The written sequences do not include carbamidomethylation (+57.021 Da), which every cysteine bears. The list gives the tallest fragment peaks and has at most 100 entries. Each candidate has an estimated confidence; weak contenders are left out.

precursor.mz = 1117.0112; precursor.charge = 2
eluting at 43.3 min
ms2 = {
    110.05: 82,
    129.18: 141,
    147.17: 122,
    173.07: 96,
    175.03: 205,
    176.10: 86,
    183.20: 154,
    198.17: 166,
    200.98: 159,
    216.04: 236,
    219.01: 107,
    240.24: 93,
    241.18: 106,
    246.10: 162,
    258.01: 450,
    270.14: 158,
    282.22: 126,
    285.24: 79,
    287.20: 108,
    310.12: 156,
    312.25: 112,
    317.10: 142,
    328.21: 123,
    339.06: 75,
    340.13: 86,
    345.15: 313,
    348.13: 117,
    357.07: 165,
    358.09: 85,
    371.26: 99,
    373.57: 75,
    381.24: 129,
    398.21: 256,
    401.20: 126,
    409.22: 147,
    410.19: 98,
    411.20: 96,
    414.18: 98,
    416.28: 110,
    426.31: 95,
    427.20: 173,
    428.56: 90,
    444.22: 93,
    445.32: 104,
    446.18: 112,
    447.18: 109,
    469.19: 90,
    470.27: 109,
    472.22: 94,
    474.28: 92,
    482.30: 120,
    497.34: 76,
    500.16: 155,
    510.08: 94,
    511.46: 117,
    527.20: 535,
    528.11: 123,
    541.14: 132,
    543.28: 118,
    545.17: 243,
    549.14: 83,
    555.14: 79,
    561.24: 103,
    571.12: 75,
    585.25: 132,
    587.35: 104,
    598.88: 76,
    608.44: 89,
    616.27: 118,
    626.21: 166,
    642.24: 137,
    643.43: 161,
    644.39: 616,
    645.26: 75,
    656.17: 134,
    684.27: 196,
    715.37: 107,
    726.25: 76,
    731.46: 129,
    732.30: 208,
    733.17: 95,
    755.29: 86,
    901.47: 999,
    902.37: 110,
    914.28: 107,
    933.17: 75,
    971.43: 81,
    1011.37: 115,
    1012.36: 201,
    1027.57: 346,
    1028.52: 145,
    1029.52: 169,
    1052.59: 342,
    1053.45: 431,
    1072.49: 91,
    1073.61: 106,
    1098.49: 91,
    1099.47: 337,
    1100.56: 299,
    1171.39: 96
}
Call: EASQEVAAEM(+15.99)AAQPCPTEVAK - 0.99
Theoretical neutral mass: 2232.0038 Da | Backbone bonds with an ion: 12 of 20 | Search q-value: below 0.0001 | Neutral mass: 2232.008 Da | Order not shown by the fragments: S3-Q4, V6-A7, A8-A11, P14-C15, P16-T17, V19-A20
Peak annotations: 901.47 = y8; 644.39 = y6; 527.20 = b5-H2O; 1052.59 = y20 2+; 1100.56 = y10; 398.21 = b4-H2O; 545.17 = b5; 1029.52 = y9; 626.21 = b6-H2O; 200.98 = b2; 270.14 = b3-H2O; 317.10 = y3; 528.11 = b5-H2O isotope; 147.17 = y1; 616.27 = a6; 446.18 = y4; 902.37 = y8 isotope; 416.28 = b4; 715.37 = b7; 173.07 = a2; 645.26 = y6 isotope

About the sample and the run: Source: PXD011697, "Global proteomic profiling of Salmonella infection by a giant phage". The sample was obtained from Salmonella phage SPN3US. Conditions of this sample: material: cells; medium: M9CA medium with glucose. Proteolytic enzyme: trypsin. The mass spectrometer used for acquisition was Orbitrap Fusion Lumos. The fragment scans are low resolution (about ±0.5 m/z).